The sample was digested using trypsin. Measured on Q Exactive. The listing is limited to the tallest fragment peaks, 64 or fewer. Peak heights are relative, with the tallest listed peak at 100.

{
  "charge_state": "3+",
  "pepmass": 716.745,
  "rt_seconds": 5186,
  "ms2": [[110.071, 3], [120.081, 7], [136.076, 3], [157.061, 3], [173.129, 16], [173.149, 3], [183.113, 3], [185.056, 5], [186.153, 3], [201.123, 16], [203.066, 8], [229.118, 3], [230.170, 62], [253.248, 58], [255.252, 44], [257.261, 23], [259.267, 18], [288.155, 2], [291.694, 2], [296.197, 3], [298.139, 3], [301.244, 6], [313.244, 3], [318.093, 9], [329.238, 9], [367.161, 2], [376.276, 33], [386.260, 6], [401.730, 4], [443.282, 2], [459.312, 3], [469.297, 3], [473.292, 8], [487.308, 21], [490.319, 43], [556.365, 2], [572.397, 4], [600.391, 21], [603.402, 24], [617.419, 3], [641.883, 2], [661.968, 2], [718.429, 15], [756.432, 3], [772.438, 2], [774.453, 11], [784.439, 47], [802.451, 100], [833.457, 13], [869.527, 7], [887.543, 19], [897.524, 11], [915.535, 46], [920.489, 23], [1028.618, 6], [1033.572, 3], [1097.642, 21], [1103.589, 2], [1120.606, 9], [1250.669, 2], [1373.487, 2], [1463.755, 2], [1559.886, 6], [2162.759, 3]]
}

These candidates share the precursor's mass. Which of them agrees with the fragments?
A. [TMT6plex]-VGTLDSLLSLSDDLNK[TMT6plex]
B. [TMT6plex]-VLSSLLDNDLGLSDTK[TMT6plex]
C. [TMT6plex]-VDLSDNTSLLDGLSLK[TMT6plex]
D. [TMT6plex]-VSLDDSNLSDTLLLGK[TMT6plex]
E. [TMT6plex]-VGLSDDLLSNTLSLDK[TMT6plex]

Choose A, [TMT6plex]-VGTLDSLLSLSDDLNK[TMT6plex].

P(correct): 99%
Matched peaks:
- 376.276: y1
- 490.319: y2
- 603.402: y3
- 718.429: y4
- 833.457: y5
- 920.489: y6
- 1033.572: y7
- 1120.606: y8
- 329.238: b1
- 386.260: b2
- 487.308: b3
- 600.391: b4
- 802.451: b6
- 915.535: b7
- 1028.618: b8
- 473.292: y2-NH3
- 469.297: b3-H2O
- 784.439: b6-H2O
- 897.524: b7-H2O
- 1097.642: b9-H2O
- 301.244: a1
- 459.312: a3
- 572.397: a4
- 774.453: a6
- 887.543: a7
- 173.129: int(SL-CO)
- 183.113: int(SL-H2O)
- 185.056: int(DS-H2O)
- 201.123: int(SL)
- 203.066: int(DS)
- 229.118: int(LD)
- 288.155: int(SLS)
- 318.093: int(SDD)
- 230.170: tag ion